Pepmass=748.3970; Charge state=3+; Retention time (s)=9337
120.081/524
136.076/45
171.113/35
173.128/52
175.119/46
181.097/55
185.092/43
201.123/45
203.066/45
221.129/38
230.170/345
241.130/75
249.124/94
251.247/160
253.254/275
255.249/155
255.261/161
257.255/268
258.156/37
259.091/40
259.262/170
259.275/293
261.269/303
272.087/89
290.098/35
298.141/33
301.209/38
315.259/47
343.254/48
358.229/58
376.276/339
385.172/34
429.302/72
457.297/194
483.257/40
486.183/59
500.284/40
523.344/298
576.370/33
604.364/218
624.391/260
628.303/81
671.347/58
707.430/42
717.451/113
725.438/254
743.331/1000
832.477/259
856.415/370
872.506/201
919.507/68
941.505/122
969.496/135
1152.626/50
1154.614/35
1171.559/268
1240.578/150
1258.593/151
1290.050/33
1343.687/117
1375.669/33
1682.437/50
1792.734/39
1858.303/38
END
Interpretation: TRPSADDILSDSLFTTFK[TMT6plex]
P(correct): 99%
Also possible: none
Modified residues: a TMT 6/10/11-plex tag on K18; Calculated monoisotopic mass: 2242.1684 Da; Share of listed intensity explained: 58%; Bond coverage: 12 of 17; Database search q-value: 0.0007; Protein: non-specific serine/threonine protein kinase (MGAL_10B009719, A0A8B6DTD9); Residues: 273-290; Protein's organism: Mytilus galloprovincialis; Measured neutral mass: 2242.169 Da; Order not shown by the fragments: T1-R2, P3-D6, S10-D11
Annotation: 376.276 y_1, 523.344 y_2, 624.391 y_3, 725.438 y_4, 872.506 y_5, 258.156 b_2, 628.303 b_6, 743.331 b_7, 856.415 b_8, 969.496 b_9, 1171.559 b_11, 1258.593 b_12, 707.430 y_4-18, 241.130 b_2-17, 1240.578 b_12-18, 941.505 a_9, 173.128 LS-28 internal, 185.092 PS internal, 201.123 LS internal, 203.066 SD internal, 221.129 FT-28 internal, 249.124 FT internal, 272.087 SDS-18 internal, 290.098 SDS internal, 486.183 PSADD internal, 120.081 F immonium, 230.170 cleaved tag

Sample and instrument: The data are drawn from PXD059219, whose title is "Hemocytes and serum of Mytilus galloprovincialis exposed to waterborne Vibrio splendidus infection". The material is from Mytilus galloprovincialis. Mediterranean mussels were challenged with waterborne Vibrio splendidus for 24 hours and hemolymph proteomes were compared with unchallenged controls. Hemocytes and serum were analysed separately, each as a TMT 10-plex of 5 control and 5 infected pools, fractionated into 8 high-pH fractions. Hemolymph pools centrifuged into hemocytes and serum; urea/thiourea/CHAPS lysis, acetone precipitation, TCEP/IAA, trypsin digestion; TMT-10plex labelling (5 control, 5 infected), high-pH reversed-phase fractionation into 8 fractions; nanoLC-MS/MS on LTQ-Orbitrap Elite. Conditions of this sample: run type: fraction series; material: hemocytes; tmt mix: 5 control and 5 Vibrio splendidus infected pools; fraction: high pH fraction 5. The protease here was trypsin. Mass spectrometer used: LTQ Orbitrap Elite.